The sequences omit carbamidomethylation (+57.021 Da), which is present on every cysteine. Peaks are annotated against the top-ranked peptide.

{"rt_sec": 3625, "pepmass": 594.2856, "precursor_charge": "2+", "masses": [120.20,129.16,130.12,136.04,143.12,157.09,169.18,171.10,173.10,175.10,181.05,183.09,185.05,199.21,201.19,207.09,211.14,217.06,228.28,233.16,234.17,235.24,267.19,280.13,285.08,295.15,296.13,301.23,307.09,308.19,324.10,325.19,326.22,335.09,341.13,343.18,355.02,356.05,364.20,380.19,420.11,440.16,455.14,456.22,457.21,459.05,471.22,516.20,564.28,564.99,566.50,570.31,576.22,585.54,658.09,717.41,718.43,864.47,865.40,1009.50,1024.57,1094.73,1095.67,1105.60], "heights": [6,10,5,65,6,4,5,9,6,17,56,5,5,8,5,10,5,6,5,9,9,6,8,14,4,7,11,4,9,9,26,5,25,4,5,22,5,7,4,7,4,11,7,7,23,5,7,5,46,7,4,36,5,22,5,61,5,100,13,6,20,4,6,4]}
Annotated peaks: 175.10 y1; 343.18 y3; 457.21 y4; 570.31 y5; 717.41 y6; 864.47 y7; 1024.57 y8; 324.10 b2; 471.22 b3; 157.09 y1-H2O; 326.22 y3-NH3; 440.16 y4-NH3; 307.09 b2-NH3; 296.13 a2; 585.54 precursor-H2O++; 120.20 imm. F; 718.43 y6 iso1; 865.40 y7 iso1
Shortlist:
  YCFFLNPAR 0.99
Chemical formula: C56H78N14O13S | Precursor mass error: -2.3 ppm | Matched intensity: 49% | Organism: Homo sapiens | Neutral mass: 1186.557 Da

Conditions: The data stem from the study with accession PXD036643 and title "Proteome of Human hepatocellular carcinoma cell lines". The material is from Homo sapiens. Recorded for this sample: run type: fraction series; strain: HCCLM3; material: cultured cells; health: hepatocellular carcinoma; medium: DMEM with 10% fetal bovine serum; extract: whole-cell lysate tryptic peptides, high-pH reversed-phase fractionated; fraction: 1. The proteins were cleaved with trypsin. These are HCD spectra acquired on Q Exactive HF. Fragment masses are of low resolution, good to about 0.5 m/z.